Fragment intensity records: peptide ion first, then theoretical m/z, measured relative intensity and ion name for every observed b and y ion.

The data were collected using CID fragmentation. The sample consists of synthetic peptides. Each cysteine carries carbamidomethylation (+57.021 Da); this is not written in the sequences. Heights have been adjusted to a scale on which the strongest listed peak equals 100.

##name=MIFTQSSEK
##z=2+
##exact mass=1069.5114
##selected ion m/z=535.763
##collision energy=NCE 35
idx  mz  Intensity  Ion
1  225.613  1  y_4²⁺
2  245.132  34  b_2
3  276.155  1  y_2
4  363.187  4  y_3
5  392.200  8  b_3
6  413.701  9  y_7²⁺
7  450.219  7  y_4
8  470.243  2  y_8²⁺
9  493.248  4  b_4
10  578.278  8  y_5
11  621.307  3  b_5
12  679.326  24  y_6
13  708.339  2  b_6
14  795.371  1  b_7
15  826.394  100  y_7
16  924.413  2  b_8
17  939.478  8  y_8

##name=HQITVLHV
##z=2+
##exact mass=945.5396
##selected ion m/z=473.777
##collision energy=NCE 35
idx  mz  Intensity  Ion
1  234.152  1  y_4²⁺
2  255.145  22  y_2
3  266.125  18  b_2
4  284.676  1  y_5²⁺
5  290.166  1  b_5²⁺
6  341.218  1  y_6²⁺
7  346.708  1  b_6²⁺
8  368.229  8  y_3
9  379.209  5  b_3
10  405.248  3  y_7²⁺
11  415.238  100  b_7²⁺
12  467.298  1  y_4
13  480.257  1  b_4
14  568.345  10  y_5
15  579.325  8  b_5
16  681.429  35  y_6
17  692.409  52  b_6
18  809.488  15  y_7
19  829.468  1  b_7

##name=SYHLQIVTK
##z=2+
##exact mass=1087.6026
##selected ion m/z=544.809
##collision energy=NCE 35
idx  mz  Intensity  Ion
1  248.160  6  y_2
2  251.103  4  b_2
3  251.126  4  b_4²⁺
4  315.156  1  b_5²⁺
5  347.229  4  y_3
6  351.231  1  y_6²⁺
7  371.698  1  b_6²⁺
8  388.162  14  b_3
9  419.761  100  y_7²⁺
10  421.232  1  b_7²⁺
11  460.313  5  y_4
12  471.756  1  b_8²⁺
13  501.246  11  b_4
14  501.293  11  y_8²⁺
15  588.372  14  y_5
16  629.304  4  b_5
17  701.456  33  y_6
18  742.388  5  b_6
19  838.515  13  y_7
20  841.457  9  b_7
21  942.504  4  b_8
22  1001.578  1  y_8

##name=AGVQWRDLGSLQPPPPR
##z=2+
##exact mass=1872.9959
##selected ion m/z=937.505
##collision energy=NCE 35
idx  mz  Intensity  Ion
1  272.172  1  y_2
2  356.193  2  b_4
3  369.224  6  y_3
4  446.256  1  y_8²⁺
5  466.277  14  y_4
6  492.257  1  b_9²⁺
7  531.309  1  y_10²⁺
8  535.773  1  b_10²⁺
9  542.272  9  b_5
10  563.330  88  y_5
11  592.315  1  b_11²⁺
12  656.344  4  b_12²⁺
13  666.873  2  y_12²⁺
14  691.389  13  y_6
15  698.373  12  b_6
16  704.870  3  b_13²⁺
17  753.397  9  b_14²⁺
18  759.912  9  y_13²⁺
19  801.923  3  b_15²⁺
20  804.473  10  y_7
21  813.400  71  b_7
22  823.942  3  y_14²⁺
23  850.449  2  b_16²⁺
24  873.476  19  y_15²⁺
25  891.505  15  y_8
26  926.484  5  b_8
27  948.526  24  y_9
28  983.506  3  b_9
29  1061.610  84  y_10
30  1070.538  5  b_10
31  1176.637  41  y_11
32  1183.622  15  b_11
33  1311.680  100  b_12
34  1332.738  2  y_12
35  1408.733  11  b_13
36  1505.786  3  b_14
37  1518.818  1  y_13
38  1602.839  1  b_15
39  1699.891  4  b_16

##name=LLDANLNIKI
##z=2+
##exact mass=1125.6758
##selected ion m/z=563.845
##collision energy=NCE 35
idx  mz  Intensity  Ion
1  227.175  24  b_2
2  260.197  31  y_2
3  342.202  10  b_3
4  373.281  5  y_3
5  393.248  1  y_7²⁺
6  413.239  4  b_4
7  450.761  2  y_8²⁺
8  487.324  13  y_4
9  498.298  20  b_9²⁺
10  507.303  11  y_9²⁺
11  527.282  6  b_5
12  600.408  6  y_5
13  640.366  8  b_6
14  714.451  14  y_6
15  754.409  5  b_7
16  785.488  13  y_7
17  867.493  38  b_8
18  900.515  100  y_8
19  995.588  8  b_9
20  1013.599  4  y_9

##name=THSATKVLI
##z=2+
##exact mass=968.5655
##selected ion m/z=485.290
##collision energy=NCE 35
idx  mz  Intensity  Ion
1  199.095  1  b_4²⁺
2  239.114  65  b_2
3  245.186  15  y_2
4  287.202  1  y_5²⁺
5  313.666  1  b_6²⁺
6  326.146  12  b_3
7  344.254  1  y_3
8  363.201  6  b_7²⁺
9  366.237  1  y_7²⁺
10  397.183  15  b_4
11  419.743  100  b_8²⁺
12  434.766  29  y_8²⁺
13  472.349  3  y_4
14  498.231  6  b_5
15  573.397  7  y_5
16  626.326  9  b_6
17  644.434  18  y_6
18  725.394  17  b_7
19  731.466  96  y_7
20  838.478  11  b_8
21  868.525  1  y_8

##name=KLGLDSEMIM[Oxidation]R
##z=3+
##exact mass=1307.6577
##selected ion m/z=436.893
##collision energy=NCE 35
idx  mz  Intensity  Ion
1  150.108  1  b_3²⁺
2  175.119  20  y_1
3  218.123  17  y_3²⁺
4  242.186  10  b_2
5  264.163  2  b_5²⁺
6  283.643  89  y_4²⁺
7  299.208  9  b_3
8  322.154  52  y_2
9  348.164  8  y_5²⁺
10  372.200  81  b_7²⁺
11  391.680  18  y_6²⁺
12  412.292  18  b_4
13  435.238  1  y_3
14  437.721  1  b_8²⁺
15  449.194  6  y_7²⁺
16  494.263  33  b_9²⁺
17  505.736  2  y_8²⁺
18  527.319  31  b_5
19  534.247  7  y_9²⁺
20  566.279  100  y_4
21  590.789  7  y_10²⁺
22  614.351  17  b_6
23  695.321  4  y_5
24  743.393  52  b_7
25  782.354  1  y_6
26  874.434  11  b_8
27  897.380  1  y_7
28  987.518  1  b_9

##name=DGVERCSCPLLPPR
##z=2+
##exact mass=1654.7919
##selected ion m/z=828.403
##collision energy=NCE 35
idx  mz  Intensity  Ion
1  272.124  1  b_3
2  272.172  1  y_2
3  369.224  4  y_3
4  401.167  1  b_4
5  426.742  1  y_7²⁺
6  470.258  1  y_8²⁺
7  482.309  1  y_4
8  531.211  1  b_9²⁺
9  550.273  1  y_9²⁺
10  557.268  1  b_5
11  595.393  1  y_5
12  628.324  8  y_10²⁺
13  644.295  1  b_11²⁺
14  692.445  2  y_6
15  692.821  2  b_12²⁺
16  692.845  2  y_11²⁺
17  717.298  1  b_6
18  741.347  1  b_13²⁺
19  742.379  1  y_12²⁺
20  770.890  100  y_13²⁺
21  804.331  1  b_7
22  852.476  1  y_7
23  939.508  1  y_8
24  964.361  1  b_8
25  1061.414  1  b_9
26  1099.539  3  y_9
27  1174.498  1  b_10
28  1255.640  1  y_10
29  1287.582  6  b_11
30  1384.635  1  b_12
31  1384.682  1  y_11
32  1481.688  1  b_13
33  1483.751  1  y_12

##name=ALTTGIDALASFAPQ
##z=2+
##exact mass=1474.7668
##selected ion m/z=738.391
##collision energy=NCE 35
idx  mz  Intensity  Ion
1  244.129  74  y_2
2  286.176  3  b_3
3  315.166  22  y_3
4  387.224  2  b_4
5  444.245  2  b_5
6  462.235  9  y_4
7  549.267  39  y_5
8  557.329  33  b_6
9  620.304  65  y_6
10  672.356  10  b_7
11  743.393  3  b_8
12  804.425  7  y_8
13  856.477  51  b_9
14  919.452  65  y_9
15  927.515  59  b_10
16  1014.547  12  b_11
17  1032.536  2  y_10
18  1089.557  4  y_11
19  1161.615  25  b_12
20  1190.605  10  y_12
21  1232.652  100  b_13
22  1291.653  1  y_13
23  1329.705  3  b_14

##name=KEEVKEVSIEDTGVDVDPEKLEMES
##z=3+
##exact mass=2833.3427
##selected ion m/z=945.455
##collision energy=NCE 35
idx  mz  Intensity  Ion
1  366.133  5  y_3
2  372.200  1  b_6²⁺
3  387.187  2  b_3
4  421.735  1  b_7²⁺
5  465.251  1  b_8²⁺
6  486.256  7  b_4
7  495.176  1  y_4
8  521.793  4  b_9²⁺
9  539.242  2  y_9²⁺
10  586.314  6  b_10²⁺
11  588.776  3  y_10²⁺
12  608.260  2  y_5
13  614.351  5  b_5
14  643.827  20  b_11²⁺
15  646.290  2  y_11²⁺
16  694.351  9  b_12²⁺
17  695.824  2  y_12²⁺
18  722.862  9  b_13²⁺
19  724.335  2  y_13²⁺
20  736.355  5  y_6
21  743.393  4  b_6
22  772.396  35  b_14²⁺
23  774.859  7  y_14²⁺
24  829.910  37  b_15²⁺
25  832.372  5  y_15²⁺
26  842.462  22  b_7
27  865.397  9  y_7
28  879.444  66  b_16²⁺
29  929.494  10  b_8
30  936.957  37  b_17²⁺
31  953.435  1  y_17²⁺
32  962.450  35  y_8
33  985.484  2  b_18²⁺
34  1042.578  9  b_9
35  1046.486  2  y_19²⁺
36  1050.005  18  b_19²⁺
37  1077.477  23  y_9
38  1111.007  2  y_20²⁺
39  1114.052  8  b_20²⁺
40  1170.594  29  b_21²⁺
41  1171.620  12  b_10
42  1176.545  13  y_10
43  1224.589  4  y_22²⁺
44  1235.116  100  b_22²⁺
45  1286.647  6  b_11
46  1289.110  3  y_23²⁺
47  1291.572  18  y_11
48  1300.636  76  b_23²⁺
49  1353.631  9  y_24²⁺
50  1365.157  4  b_24²⁺
51  1387.695  3  b_12
52  1390.641  3  y_12
53  1444.717  2  b_13
54  1447.662  4  y_13
55  1543.785  1  b_14
56  1548.710  6  y_14
57  1658.812  2  b_15
58  1663.737  1  y_15
59  1757.880  1  b_16
60  1792.779  1  y_16
61  1872.907  2  b_17
62  1905.863  1  y_17

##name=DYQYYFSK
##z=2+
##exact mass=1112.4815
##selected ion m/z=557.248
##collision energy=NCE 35
idx  mz  Intensity  Ion
1  234.145  9  y_2
2  272.642  1  y_4²⁺
3  279.098  32  b_2
4  381.213  22  y_3
5  407.156  24  b_3
6  418.203  23  y_6²⁺
7  499.735  7  y_7²⁺
8  544.277  32  y_4
9  570.219  13  b_4
10  707.340  97  y_5
11  733.283  12  b_5
12  835.398  100  y_6
13  880.351  13  b_6
14  967.383  5  b_7

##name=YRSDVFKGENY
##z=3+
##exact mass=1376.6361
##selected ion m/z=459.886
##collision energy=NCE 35
idx  mz  Intensity  Ion
1  160.589  1  b_2²⁺
2  182.081  24  y_1
3  204.106  1  b_3²⁺
4  261.619  6  b_4²⁺
5  296.124  6  y_2
6  305.645  1  y_5²⁺
7  311.153  30  b_5²⁺
8  320.172  1  b_2
9  379.179  13  y_6²⁺
10  384.687  10  b_6²⁺
11  407.204  2  b_3
12  425.167  4  y_3
13  428.714  2  y_7²⁺
14  448.735  39  b_7²⁺
15  477.246  2  b_8²⁺
16  482.188  3  y_4
17  486.227  1  y_8²⁺
18  522.231  14  b_4
19  529.743  1  y_9²⁺
20  541.767  100  b_9²⁺
21  610.283  7  y_5
22  621.299  21  b_5
23  757.352  8  y_6
24  768.367  4  b_6
25  856.420  1  y_7
26  896.462  1  b_7
27  953.484  1  b_8
28  1058.479  1  y_9
29  1082.526  1  b_9